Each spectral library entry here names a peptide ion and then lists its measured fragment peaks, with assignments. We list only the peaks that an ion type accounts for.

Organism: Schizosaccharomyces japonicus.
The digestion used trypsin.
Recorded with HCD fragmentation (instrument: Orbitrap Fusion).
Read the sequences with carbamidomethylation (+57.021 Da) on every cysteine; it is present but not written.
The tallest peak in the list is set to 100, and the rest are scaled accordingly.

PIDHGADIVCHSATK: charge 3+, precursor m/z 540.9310
110.071 [19] (H immonium)
183.148 [22] (a2)
326.172 [14] (b3)
352.164 [20] (y6++)
353.662 [27] (b7++)
381.152 [17] (internal DHGA)
406.233 [20] (y4)
543.288 [17] (y5)
648.307 [37] (y12++)
688.301 [16] (b7-H2O)
703.323 [91] (y6)
705.823 [34] (y13++)
706.318 [100] (b7)
802.390 [40] (y7)
819.395 [48] (b8)
918.467 [22] (b9)
Match probability: 99%

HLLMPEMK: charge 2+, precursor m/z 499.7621
110.071 [39] (H immonium)
147.112 [15] (y1)
223.155 [47] (a2)
227.104 [15] (internal PE)
251.151 [68] (b2)
278.152 [37] (y2)
346.224 [13] (b3-H2O)
364.234 [32] (b3)
495.277 [37] (b4)
504.248 [100] (y4)
635.286 [27] (y5)
721.366 [52] (b6)
748.375 [87] (y6)
861.457 [49] (y7)
Match probability: 99%

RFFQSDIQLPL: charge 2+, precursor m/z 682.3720
229.154 [86] (y2)
342.239 [9] (y3)
511.754 [3] (b8++)
579.306 [6] (b4)
764.335 [3] (b6-NH3)
781.362 [52] (b6)
894.447 [18] (b7)
994.509 [5] (a8)
1022.505 [71] (b8)
1107.594 [57] (a9)
1135.588 [100] (b9)
Match probability: 99%